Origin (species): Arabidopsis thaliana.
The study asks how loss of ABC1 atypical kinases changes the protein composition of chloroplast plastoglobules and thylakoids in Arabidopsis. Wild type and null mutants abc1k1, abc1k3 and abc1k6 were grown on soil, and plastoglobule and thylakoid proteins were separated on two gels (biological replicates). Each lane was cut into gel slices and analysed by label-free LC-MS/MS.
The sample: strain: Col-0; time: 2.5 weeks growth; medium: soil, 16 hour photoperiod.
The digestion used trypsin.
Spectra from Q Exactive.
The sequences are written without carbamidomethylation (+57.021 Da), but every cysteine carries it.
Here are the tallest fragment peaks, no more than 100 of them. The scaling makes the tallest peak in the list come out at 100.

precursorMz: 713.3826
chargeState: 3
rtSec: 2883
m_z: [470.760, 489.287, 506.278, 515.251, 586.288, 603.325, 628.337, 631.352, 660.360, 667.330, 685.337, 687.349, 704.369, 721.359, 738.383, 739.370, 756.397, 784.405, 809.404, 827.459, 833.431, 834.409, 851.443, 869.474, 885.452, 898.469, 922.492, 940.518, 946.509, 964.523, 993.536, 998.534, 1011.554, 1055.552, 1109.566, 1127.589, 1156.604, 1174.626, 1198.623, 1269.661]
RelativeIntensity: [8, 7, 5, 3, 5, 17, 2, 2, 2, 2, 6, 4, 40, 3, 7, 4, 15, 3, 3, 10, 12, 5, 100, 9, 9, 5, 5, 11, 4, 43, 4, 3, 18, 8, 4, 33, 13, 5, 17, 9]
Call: IANDTIAGLAAYIFTNSVQR - firm, 99%
Molecular formula: C95H152N26O30; Theoretical neutral mass: 2137.1168 Da; Backbone bonds with an ion: 11 of 19; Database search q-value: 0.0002; Observed mass: 2137.126 Da; Stretches of unproven order: I1-T5, A7-G8, S17-R20
Interpreted peaks: y4 (489.287), y5 (603.325), y6 (704.369), y7 (851.443), y8 (964.523), y9 (1127.589), y10 (1198.623), y11 (1269.661), b5 (515.251), b6 (628.337), b8 (756.397), b9 (869.474), b10 (940.518), b11 (1011.554), b12 (1174.626), y5-17 (586.288), y6-17 (687.349), y7-18 (833.431), y7-17 (834.409), y8-18 (946.509), y9-18 (1109.566), b8-18 (738.383), b8-17 (739.370), b10-18 (922.492), b11-18 (993.536), b12-18 (1156.604)